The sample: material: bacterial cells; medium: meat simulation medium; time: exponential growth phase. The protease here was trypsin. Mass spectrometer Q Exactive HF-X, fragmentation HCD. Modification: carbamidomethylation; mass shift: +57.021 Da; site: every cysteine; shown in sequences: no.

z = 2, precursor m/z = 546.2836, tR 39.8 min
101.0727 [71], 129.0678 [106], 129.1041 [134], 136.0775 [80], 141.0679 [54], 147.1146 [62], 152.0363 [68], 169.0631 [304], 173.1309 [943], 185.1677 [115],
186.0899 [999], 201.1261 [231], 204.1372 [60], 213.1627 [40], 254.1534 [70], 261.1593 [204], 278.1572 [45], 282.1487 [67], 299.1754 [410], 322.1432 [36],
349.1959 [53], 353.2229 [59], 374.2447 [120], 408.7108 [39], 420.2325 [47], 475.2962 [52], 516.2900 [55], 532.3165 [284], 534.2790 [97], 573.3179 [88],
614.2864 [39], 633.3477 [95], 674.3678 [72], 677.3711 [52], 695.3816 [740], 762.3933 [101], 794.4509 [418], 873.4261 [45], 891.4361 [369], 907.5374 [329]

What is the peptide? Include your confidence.
TVEEVNAAMK [99%]

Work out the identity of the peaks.
m/z 129.1041: y1-H2O
m/z 147.1146: y1
m/z 173.1309: a2
m/z 201.1261: b2
m/z 278.1572: y2
m/z 349.1959: y3
m/z 420.2325: y4
m/z 534.2790: y5
m/z 633.3477: y6
m/z 762.3933: y7
m/z 873.4261: y8-H2O
m/z 891.4361: y8